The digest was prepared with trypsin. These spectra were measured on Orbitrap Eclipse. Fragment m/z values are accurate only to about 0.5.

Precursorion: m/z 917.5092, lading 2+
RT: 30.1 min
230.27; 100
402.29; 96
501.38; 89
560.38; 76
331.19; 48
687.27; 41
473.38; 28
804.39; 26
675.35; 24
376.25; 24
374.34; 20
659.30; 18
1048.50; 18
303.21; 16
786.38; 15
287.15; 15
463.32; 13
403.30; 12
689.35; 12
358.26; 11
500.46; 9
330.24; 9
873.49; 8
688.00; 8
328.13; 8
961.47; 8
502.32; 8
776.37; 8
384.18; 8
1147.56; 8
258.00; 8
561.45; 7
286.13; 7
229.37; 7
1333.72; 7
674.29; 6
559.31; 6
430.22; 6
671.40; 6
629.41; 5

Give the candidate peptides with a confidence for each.
[TMT6plex]-TAVWVSGSQEPSK[TMT6plex]
Posterior probability: 99%

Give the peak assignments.
376.25 y(1), 463.32 y(2), 560.38 y(3), 689.35 y(4), 961.47 y(7), 1048.50 y(8), 1147.56 y(9), 1333.72 y(10), 331.19 b(1), 402.29 b(2), 501.38 b(3), 687.27 b(4), 786.38 b(5), 873.49 b(6), 358.26 y(1)-H2O, 671.40 y(4)-H2O, 384.18 b(2)-H2O, 303.21 a(1), 374.34 a(2), 473.38 a(3), 659.30 a(4), 403.30 b(2) isotope, 502.32 b(3) isotope, 561.45 y(3) isotope

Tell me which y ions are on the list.
y1, y2, y3, y4, y7, y8, y9 and y10.

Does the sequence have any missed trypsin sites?
There are none.

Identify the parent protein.
Endothelial protein C receptor (Procr, Q64695), residues 151 to 163.